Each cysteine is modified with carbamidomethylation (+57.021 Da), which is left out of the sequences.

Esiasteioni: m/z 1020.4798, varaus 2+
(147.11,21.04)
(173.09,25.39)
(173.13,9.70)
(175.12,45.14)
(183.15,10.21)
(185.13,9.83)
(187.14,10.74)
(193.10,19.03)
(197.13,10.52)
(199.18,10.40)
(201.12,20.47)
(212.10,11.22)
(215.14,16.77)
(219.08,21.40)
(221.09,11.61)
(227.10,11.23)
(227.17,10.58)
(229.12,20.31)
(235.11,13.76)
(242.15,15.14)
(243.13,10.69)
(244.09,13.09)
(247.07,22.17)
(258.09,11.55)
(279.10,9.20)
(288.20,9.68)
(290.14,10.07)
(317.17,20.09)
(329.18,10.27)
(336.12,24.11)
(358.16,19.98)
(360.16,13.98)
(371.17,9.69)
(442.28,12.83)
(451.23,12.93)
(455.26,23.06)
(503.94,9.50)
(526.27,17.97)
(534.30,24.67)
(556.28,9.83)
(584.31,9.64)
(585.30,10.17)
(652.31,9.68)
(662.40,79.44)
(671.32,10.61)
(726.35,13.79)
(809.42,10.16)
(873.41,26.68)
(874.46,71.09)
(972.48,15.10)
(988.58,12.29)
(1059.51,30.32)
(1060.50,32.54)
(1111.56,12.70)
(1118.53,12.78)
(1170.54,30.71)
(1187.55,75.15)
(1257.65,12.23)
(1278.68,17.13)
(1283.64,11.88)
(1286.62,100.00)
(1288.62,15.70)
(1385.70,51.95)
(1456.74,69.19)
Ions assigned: {"y1+": 175.12, "a2+": 193.10, "b2+": 221.09, "y2+": 290.14, "b3+": 336.12, "y4+": 526.27, "y6+": 726.35, "y7+": 873.41, "y8+": 1059.51, "y9-NH3+": 1170.54, "y9+": 1187.55, "y10+": 1286.62, "y11+": 1385.70, "y12+": 1456.74}
Sequence: GYDFTAVVQWFAEHVDR (99%)
Formula: C95H130N24O27
Explained intensity: 39%
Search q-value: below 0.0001
Organism: Schistosoma mansoni
Measured neutral mass: 2038.945 Da
Order not shown by the fragments: G1-Y2, F4-T5, A12-E13, H14-V15

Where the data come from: Material from Schistosoma mansoni was analysed. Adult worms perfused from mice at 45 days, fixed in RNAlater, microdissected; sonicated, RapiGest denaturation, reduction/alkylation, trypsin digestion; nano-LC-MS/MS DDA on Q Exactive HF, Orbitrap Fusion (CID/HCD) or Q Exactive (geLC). Proteolytic enzyme: trypsin.